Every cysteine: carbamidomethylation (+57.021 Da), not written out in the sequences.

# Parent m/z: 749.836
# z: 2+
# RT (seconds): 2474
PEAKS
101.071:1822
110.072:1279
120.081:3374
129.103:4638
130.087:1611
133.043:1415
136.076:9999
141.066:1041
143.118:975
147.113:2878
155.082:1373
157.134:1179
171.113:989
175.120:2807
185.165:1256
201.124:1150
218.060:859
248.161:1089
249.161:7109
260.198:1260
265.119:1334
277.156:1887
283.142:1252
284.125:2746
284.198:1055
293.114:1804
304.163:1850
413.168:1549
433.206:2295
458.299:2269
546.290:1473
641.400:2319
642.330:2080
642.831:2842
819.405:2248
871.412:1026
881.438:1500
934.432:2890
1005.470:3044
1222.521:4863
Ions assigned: 133.04 -> imm(C(cam)); 136.08 -> imm(Y); 175.12 -> y1; 218.06 -> int(GC); 249.16 -> a2; 277.16 -> b2; 304.16 -> y2; 433.21 -> y3; 546.29 -> y4; 819.41 -> y6; 934.43 -> y7; 1005.47 -> y8; 1222.52 -> y10
Best match: LYGCADCLIEER [near certain, 99%]
Modified residues: only the fixed ones | Chemical formula: C62H99N17O22S2 | Calculated mass: 1497.6592 Da | Bond coverage: 8 of 11 | Neutral mass: 1497.657 Da

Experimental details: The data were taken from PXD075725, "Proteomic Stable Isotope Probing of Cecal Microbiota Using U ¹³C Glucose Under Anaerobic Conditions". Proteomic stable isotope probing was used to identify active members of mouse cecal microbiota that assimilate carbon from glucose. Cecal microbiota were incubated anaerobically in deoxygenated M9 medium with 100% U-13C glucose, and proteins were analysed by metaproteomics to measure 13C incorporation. Sample details: organism: mouse cecal microbiota; treatment: 100% U-13C glucose labelling; medium: deoxygenated M9 medium with 0.3 g/L sodium thioglycolate; setting: anaerobic incubation. Digestion enzyme: trypsin. Acquired on Orbitrap Fusion Lumos with HCD.